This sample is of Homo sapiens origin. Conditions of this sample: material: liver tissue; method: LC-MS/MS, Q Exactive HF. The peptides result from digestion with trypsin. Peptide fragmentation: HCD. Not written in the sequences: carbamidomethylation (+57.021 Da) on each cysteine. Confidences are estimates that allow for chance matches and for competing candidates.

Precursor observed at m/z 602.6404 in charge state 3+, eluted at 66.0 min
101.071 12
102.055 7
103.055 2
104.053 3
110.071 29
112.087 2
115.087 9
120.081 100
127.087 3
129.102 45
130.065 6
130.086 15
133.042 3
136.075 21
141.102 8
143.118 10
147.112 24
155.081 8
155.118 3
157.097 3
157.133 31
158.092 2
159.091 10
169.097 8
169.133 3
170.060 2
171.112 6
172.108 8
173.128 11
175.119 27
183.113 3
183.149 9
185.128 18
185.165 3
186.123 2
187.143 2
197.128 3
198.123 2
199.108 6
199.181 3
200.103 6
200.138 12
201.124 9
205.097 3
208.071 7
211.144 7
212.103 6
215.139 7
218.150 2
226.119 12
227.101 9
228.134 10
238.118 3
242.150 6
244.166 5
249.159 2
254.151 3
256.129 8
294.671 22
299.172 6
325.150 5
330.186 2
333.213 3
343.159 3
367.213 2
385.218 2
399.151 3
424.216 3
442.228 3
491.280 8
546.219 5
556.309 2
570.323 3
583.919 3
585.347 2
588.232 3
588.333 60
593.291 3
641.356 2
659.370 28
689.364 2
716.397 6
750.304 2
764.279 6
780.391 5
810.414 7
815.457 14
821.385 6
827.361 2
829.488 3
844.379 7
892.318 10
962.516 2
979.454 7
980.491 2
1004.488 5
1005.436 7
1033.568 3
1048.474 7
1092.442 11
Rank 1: AINPEN(deam)GFFGVAPGTSVK
P(correct): 98%
Elemental formula: C82H124N20O26 | Precursor mass error: -0.1 ppm | Intensity explained: 61% | Bond coverage: 10 of 17 | Source protein: Phosphoenolpyruvate carboxykinase, cytosolic [GTP] (PCK1, P35558) | Position in protein: 325-342 | Taxon: Homo sapiens | Observed mass: 1804.899 Da
Annotation:
ion	m/z
imm(E)	102.06
imm(F)	120.08
int. PG-CO	127.09
y1-H2O	129.10
y1-NH3	130.09
int. AP-CO	141.10
int. VA-CO	143.12
y1	147.11
int. PG	155.08
int. GV	157.10
a2	157.13
int. AP	169.10
int. VA	171.11
b2	185.13
int. PE-CO	199.11
int. IN-CO	200.14
int. GF	205.10
int. NP	212.10
int. APG	226.12
int. PE	227.10
int. IN	228.13
int. PGT-H2O	238.12
int. PGT	256.13
y6(2+)	294.67
b3	299.17
y7(2+)	330.19
y3	333.21
int. PGTS	343.16
int. PEN(deam)G	399.15
int. PGTSV	442.23
y5	491.28
int. PEN(deam)GF	546.22
y6-H2O	570.32
y6	588.33
y7-H2O	641.36
y7	659.37
y9	815.46
b8-NH3	827.36
b8	844.38
y10	962.52
b10	1048.47